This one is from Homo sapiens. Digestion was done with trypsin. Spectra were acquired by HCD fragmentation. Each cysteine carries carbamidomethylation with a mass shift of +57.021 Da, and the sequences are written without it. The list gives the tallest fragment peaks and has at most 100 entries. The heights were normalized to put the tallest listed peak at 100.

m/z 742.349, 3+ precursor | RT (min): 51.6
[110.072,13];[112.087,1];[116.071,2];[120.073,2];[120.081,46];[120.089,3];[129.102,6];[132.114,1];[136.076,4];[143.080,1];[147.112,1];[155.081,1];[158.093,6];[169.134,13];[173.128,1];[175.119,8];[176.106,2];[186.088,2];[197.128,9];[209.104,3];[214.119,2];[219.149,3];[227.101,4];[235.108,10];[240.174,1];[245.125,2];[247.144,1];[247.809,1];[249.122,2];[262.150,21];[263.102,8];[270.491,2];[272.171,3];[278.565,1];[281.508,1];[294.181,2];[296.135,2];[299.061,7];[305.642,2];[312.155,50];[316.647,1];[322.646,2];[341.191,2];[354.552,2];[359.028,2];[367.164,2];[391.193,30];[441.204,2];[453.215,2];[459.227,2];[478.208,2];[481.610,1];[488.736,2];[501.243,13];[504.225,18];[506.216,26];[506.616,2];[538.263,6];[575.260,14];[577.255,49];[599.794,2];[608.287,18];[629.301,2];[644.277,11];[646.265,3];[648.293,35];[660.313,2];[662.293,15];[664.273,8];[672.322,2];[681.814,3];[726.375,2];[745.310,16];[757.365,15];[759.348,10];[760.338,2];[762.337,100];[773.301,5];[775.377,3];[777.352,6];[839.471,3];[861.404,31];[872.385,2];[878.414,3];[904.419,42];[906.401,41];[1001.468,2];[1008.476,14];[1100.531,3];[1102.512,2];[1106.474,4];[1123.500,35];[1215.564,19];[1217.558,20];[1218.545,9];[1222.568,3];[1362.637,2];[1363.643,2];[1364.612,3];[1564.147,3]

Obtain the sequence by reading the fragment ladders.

Neutral precursor mass: 2224.025 Da, from m/z 742.349 at charge 3+.

The y ions, taken from the C-terminus, build up from water plus a proton (19.018):
y1 175.119: +156.101 = R
y2 262.150: +87.031 = S
y3 391.193: +129.043 = E
y4 506.216: +115.023 = D
y5 577.255: +71.039 = A
y6 648.293: +71.038 = A
y7 762.337: +114.044 = N
y8 861.404: +99.067 = V
y9 1008.476: +147.072 = F
y10 1123.500: +115.024 = D
y11 1222.568: +99.068 = V
Between the last y ion and the whole peptide (MH+): 1002.46 = residues not identified by this step

b ions read from the N-terminal end; the starting point is a proton (1.007):
b 664.273: +663.266 = residues not identified by this step
b 777.352: +113.079 = L/I
b 906.401: +129.049 = E
b 1102.512: +196.111 = perhaps P + V (order unknown)
b 1364.612: +262.100 = perhaps D + F, or M + M (order unknown)

Joining the ladders at b 906.401 and y 1222.568: 97.07 = P

Putting the steps together: (663.266 Da)LEPVDFVNAADESR. This is not a full sequence. Any L could be I.

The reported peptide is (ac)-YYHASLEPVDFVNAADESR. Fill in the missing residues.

663.266: (ac)-YYHAS, 663.265 by calculation
The peptide's calculated mass is 2224.007 Da.

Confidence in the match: 90%
Assigned peaks: 175.12 = y1 | 262.15 = y2 | 391.19 = y3 | 506.22 = y4 | 577.26 = y5 | 648.29 = y6 | 762.34 = y7 | 861.40 = y8 | 1008.48 = y9 | 1123.50 = y10 | 1222.57 = y11 | 660.31 = y12^2 | 664.27 = b5 | 777.35 = b6 | 906.40 = b7 | 1102.51 = b9 | 1364.61 = b11 | 158.09 = y1-NH3 | 245.13 = y2-NH3 | 745.31 = y7-NH3 | 1106.47 = y10-NH3 | 1001.47 = y18-H2O^2 | 646.27 = b5-H2O | 759.35 = b6-H2O | 478.21 = a3 | 143.08 = int. AA | 169.13 = int. PV-CO | 186.09 = int. NA | 197.13 = int. PV | 209.10 = int. HA | 214.12 = int. VN | 219.15 = int. FV-CO | 227.10 = int. EP | 235.11 = int. DF-CO | 247.14 = int. FV | 263.10 = int. DF | 296.14 = int. HAS | 312.16 = int. PVD | 110.07 = Imm-H | 112.09 = Imm-R-NH3 | 120.08 = Imm-F | 136.08 = Imm-Y